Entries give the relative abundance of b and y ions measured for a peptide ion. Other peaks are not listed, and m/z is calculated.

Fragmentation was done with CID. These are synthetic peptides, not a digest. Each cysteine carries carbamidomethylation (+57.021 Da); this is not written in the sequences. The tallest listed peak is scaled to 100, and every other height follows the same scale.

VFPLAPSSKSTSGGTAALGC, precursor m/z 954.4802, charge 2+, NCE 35
(349.15, 4)(y3+) (420.19, 3)(y4+) (457.28, 2)(b4+) (491.23, 1)(y5+) (528.32, 18)(b5+) (649.30, 2)(y7+) (690.82, 5)(y15++) (706.32, 3)(y8+) (712.40, 2)(b7+) (726.34, 4)(y16++)
(744.89, 2)(b16++) (780.41, 9)(b17++) (793.35, 3)(y9+) (799.43, 1)(b8+) (831.41, 100)(y18++) (836.95, 11)(b18++) (865.46, 8)(b19++) (894.40, 1)(y10+) (904.95, 4)(y19++) (927.53, 3)(b9+)
(981.43, 2)(y11+) (1014.56, 2)(b10+) (1109.53, 1)(y12+) (1115.61, 3)(b11+) (1196.56, 1)(y13+) (1202.64, 7)(b12+) (1259.66, 2)(b13+) (1283.59, 1)(y14+) (1316.68, 2)(b14+) (1380.64, 35)(y15+)
(1417.73, 2)(b15+) (1451.68, 5)(y16+) (1488.77, 5)(b16+) (1559.81, 8)(b17+) (1672.89, 1)(b18+)

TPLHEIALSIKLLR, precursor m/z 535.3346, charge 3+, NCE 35
(175.12, 7)(y1+) (199.11, 36)(b2+) (201.15, 4)(y3++) (265.19, 1)(y4++) (288.20, 12)(y2+) (289.65, 1)(b5++) (312.19, 10)(b3+) (321.74, 3)(y5++) (365.25, 8)(y6++) (381.71, 3)(b7++)
(401.29, 35)(y3+) (421.79, 19)(y7++) (438.25, 6)(b8++) (449.25, 10)(b4+) (457.31, 18)(y8++) (481.77, 7)(b9++) (513.86, 40)(y9++) (529.38, 100)(y4+) (578.29, 56)(b5+) (602.36, 8)(b11++)
(642.47, 12)(y5+) (646.91, 72)(y11++) (658.90, 6)(b12++) (691.38, 4)(b6+) (703.45, 74)(y12++) (715.44, 7)(b13++) (729.50, 44)(y6+) (751.97, 14)(y13++) (762.41, 10)(b7+) (842.58, 93)(y7+)
(875.50, 6)(b8+) (913.62, 6)(y8+) (962.53, 4)(b9+) (1026.70, 3)(y9+) (1155.75, 3)(y10+)

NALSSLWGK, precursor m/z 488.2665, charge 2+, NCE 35
(186.09, 19)(b2+) (204.13, 6)(y2+) (299.17, 41)(b3+) (386.20, 8)(b4+) (390.21, 8)(y3+) (395.73, 2)(y7++) (431.25, 2)(y8++) (503.30, 5)(y4+) (586.32, 2)(b6+) (590.33, 17)(y5+)
(677.36, 100)(y6+) (772.40, 6)(b7+) (790.45, 78)(y7+) (861.48, 2)(y8+)

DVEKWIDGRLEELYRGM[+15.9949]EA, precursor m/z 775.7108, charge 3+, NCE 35
(344.15, 3)(b3+) (472.24, 3)(b4+) (550.28, 2)(b9++) (557.25, 1)(y9++) (579.26, 2)(y5+) (658.32, 11)(b5+) (671.34, 3)(b11++) (691.84, 1)(y11++) (720.35, 73)(y12++) (735.86, 4)(b12++)
(742.32, 5)(y6+) (777.86, 2)(y13++) (792.41, 3)(b13++) (834.41, 37)(y14++) (855.40, 5)(y7+) (873.94, 2)(b14++) (886.43, 34)(b7+) (927.45, 100)(y15++) (943.45, 1)(b8+) (951.99, 2)(b15++)
(980.50, 1)(b16++) (984.45, 5)(y8+) (991.49, 20)(y16++) (1054.02, 1)(b17++) (1056.01, 14)(y17++) (1113.49, 2)(y9+) (1226.57, 1)(y10+)

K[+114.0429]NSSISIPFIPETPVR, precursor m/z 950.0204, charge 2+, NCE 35
(357.19, 2)(b2+) (371.24, 2)(y3+) (444.22, 1)(b3+) (472.29, 6)(y4+) (531.25, 1)(b4+) (601.33, 1)(y5+) (644.34, 8)(b5+) (698.38, 76)(y6+) (714.38, 1)(b12++) (731.37, 4)(b6+)
(811.47, 5)(y7+) (828.95, 1)(y15++) (844.45, 56)(b7+) (941.51, 1)(b8+) (958.54, 2)(y8+) (1055.59, 100)(y9+) (1088.57, 3)(b9+) (1168.67, 5)(y10+) (1201.66, 43)(b10+) (1255.70, 15)(y11+)
(1368.79, 3)(y12+) (1427.75, 2)(b12+) (1455.82, 2)(y13+) (1528.80, 1)(b13+) (1542.85, 3)(y14+)

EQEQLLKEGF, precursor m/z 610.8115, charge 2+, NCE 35
(223.11, 9)(y2+) (258.11, 12)(b2+) (297.17, 1)(y5++) (352.15, 10)(y3+) (353.71, 1)(y6++) (387.15, 2)(b3+) (417.74, 2)(y7++) (480.25, 100)(y4+) (482.26, 3)(y8++) (499.76, 3)(b8++)
(515.21, 4)(b4+) (528.27, 28)(b9++) (546.29, 10)(y9++) (593.33, 83)(y5+) (628.29, 5)(b5+) (706.41, 19)(y6+) (741.38, 22)(b6+) (834.47, 5)(y7+) (869.47, 6)(b7+) (963.51, 10)(y8+)
(998.52, 5)(b8+) (1055.54, 7)(b9+) (1091.57, 7)(y9+)

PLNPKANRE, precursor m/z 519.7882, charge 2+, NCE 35
(211.14, 17)(b2+) (245.12, 1)(y4++) (275.67, 1)(b5++) (304.16, 2)(y2+) (309.17, 9)(y5++) (311.19, 1)(b6++) (325.19, 44)(b3+) (357.70, 12)(y6++) (368.21, 1)(b7++) (414.72, 75)(y7++)
(418.20, 6)(y3+) (422.24, 3)(b4+) (446.26, 23)(b8++) (471.26, 25)(y8++) (489.24, 24)(y4+) (550.33, 2)(b5+) (617.34, 6)(y5+) (621.37, 3)(b6+) (714.39, 100)(y6+) (735.41, 2)(b7+)
(828.43, 26)(y7+) (891.52, 9)(b8+) (941.52, 3)(y8+)

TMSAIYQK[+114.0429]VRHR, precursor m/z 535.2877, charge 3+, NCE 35
(156.59, 2)(y2++) (233.10, 4)(b2+) (469.28, 2)(y6++) (504.25, 1)(b5+) (550.81, 11)(y7++) (607.35, 6)(y8++) (642.87, 6)(y9++) (686.38, 100)(y10++) (751.90, 1)(y11++)

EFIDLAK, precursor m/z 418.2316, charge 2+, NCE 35
(147.11, 12)(y1+) (218.15, 49)(y2+) (277.12, 1)(b2+) (280.18, 5)(y5++) (331.23, 32)(y3+) (390.20, 20)(b3+) (446.26, 100)(y4+) (559.34, 20)(y5+)

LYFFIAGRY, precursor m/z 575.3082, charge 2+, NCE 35
(182.08, 8)(y1+) (277.15, 39)(b2+) (338.18, 6)(y2+) (395.20, 72)(y3+) (424.22, 27)(b3+) (437.23, 13)(y7++) (466.24, 79)(y4+) (484.77, 44)(b8++) (518.77, 2)(y8++) (579.32, 3)(y5+)
(684.38, 43)(b5+) (726.39, 50)(y6+) (755.41, 50)(b6+) (812.43, 4)(b7+) (873.46, 100)(y7+) (968.54, 38)(b8+) (1036.53, 2)(y8+)

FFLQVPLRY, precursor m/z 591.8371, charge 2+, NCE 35
(295.14, 29)(b2+) (338.18, 4)(y2+) (408.23, 13)(b3+) (444.77, 19)(y7++) (501.30, 25)(b8++) (518.30, 2)(y8++) (536.29, 16)(b4+) (548.32, 100)(y4+) (635.36, 42)(b5+) (647.39, 48)(y5+)
(775.45, 37)(y6+) (845.49, 2)(b7+) (888.53, 36)(y7+) (1001.59, 2)(b8+) (1035.60, 1)(y8+)

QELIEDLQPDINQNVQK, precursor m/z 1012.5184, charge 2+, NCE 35
(371.19, 4)(b3+) (374.24, 1)(y3+) (484.28, 4)(b4+) (488.28, 3)(y4+) (613.32, 3)(b5+) (616.34, 4)(y5+) (728.35, 7)(b6+) (730.38, 12)(y6+) (827.43, 3)(y14++) (841.43, 10)(b7+)
(843.47, 5)(y7+) (883.97, 4)(y15++) (948.49, 5)(y16++) (958.50, 7)(y8+) (969.49, 38)(b8+) (1055.55, 100)(y9+) (1181.57, 1)(b10+) (1183.61, 14)(y10+) (1294.65, 4)(b11+) (1296.69, 5)(y11+)
(1411.72, 8)(y12+) (1540.76, 4)(y13+) (1653.84, 1)(y14+)

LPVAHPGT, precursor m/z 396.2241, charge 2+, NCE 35
(211.14, 9)(b2+) (274.14, 32)(y3+) (291.16, 3)(y6++) (308.18, 3)(b6++) (310.21, 3)(b3+) (336.70, 9)(b7++) (339.68, 100)(y7++) (381.25, 1)(b4+) (482.24, 8)(y5+) (518.31, 31)(b5+)
(581.30, 26)(y6+) (672.38, 2)(b7+) (678.36, 15)(y7+)

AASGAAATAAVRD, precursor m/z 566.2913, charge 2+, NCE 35
(287.14, 2)(b4+) (290.15, 20)(y2+) (358.17, 8)(b5+) (389.21, 13)(y3+) (429.21, 15)(b6+) (460.25, 21)(y4+) (495.25, 10)(y11++) (500.25, 100)(b7+) (531.29, 18)(y5+) (601.29, 8)(b8+)
(632.34, 23)(y6+) (672.33, 10)(b9+) (703.37, 25)(y7+) (743.37, 9)(b10+) (774.41, 21)(y8+) (842.44, 16)(b11+) (845.45, 3)(y9+) (902.47, 3)(y10+) (989.50, 3)(y11+)